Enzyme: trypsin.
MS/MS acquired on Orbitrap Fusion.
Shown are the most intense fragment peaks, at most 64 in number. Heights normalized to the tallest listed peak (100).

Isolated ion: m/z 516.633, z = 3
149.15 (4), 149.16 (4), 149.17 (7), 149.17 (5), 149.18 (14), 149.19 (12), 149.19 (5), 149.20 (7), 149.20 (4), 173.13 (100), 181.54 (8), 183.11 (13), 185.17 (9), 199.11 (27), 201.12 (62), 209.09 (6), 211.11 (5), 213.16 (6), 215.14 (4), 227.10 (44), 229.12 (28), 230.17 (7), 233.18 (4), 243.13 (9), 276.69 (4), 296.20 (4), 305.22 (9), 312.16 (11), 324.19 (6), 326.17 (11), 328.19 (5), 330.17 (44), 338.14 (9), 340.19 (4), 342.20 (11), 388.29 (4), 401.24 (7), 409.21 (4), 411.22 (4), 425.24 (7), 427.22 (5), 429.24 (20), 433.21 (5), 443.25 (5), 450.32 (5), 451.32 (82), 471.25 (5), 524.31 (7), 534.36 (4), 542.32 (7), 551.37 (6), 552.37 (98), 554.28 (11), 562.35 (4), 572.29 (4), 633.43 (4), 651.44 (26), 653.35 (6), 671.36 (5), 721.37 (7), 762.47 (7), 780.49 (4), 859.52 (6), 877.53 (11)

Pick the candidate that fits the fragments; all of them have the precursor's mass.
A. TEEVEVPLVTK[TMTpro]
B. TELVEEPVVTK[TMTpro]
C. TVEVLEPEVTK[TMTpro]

Choice C, TVEVLEPEVTK[TMTpro]. Compare the matched b and y ions: 4 for A, 6 for B and 11 for C.

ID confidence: 0.99
Fragment ions: a2 (173.13) | b2-H2O (183.11) | internal-VL-CO (185.17) | internal-EP-CO (199.11) | b2 (201.12) | internal-EP-H2O (209.09) | internal-VE-H2O (211.11) | internal-VL (213.16) | internal-LE-CO (215.14) | internal-EP (227.10) | internal-VE (229.12) | internal-LE (243.13) | y2++ (276.69) | intact tag (305.22) | b3-H2O (312.16) | internal-EVL-H2O (324.19) | internal-PEV (326.17) | internal-VEV (328.19) | b3 (330.17) | internal-LEP (340.19) | internal-EVL (342.20) | a4 (401.24) | b4-H2O (411.22) | internal-PEVT (427.22) | b4 (429.24) | y1 (451.32) | internal-EVLE (471.25) | b5-H2O (524.31) | y2-H2O (534.36) | b5 (542.32) | y2 (552.37) | y3-H2O (633.43) | y3 (651.44) | b6-H2O (653.35) | b6 (671.36) | y4-H2O (762.47) | y4 (780.49) | y5-H2O (859.52) | y5 (877.53)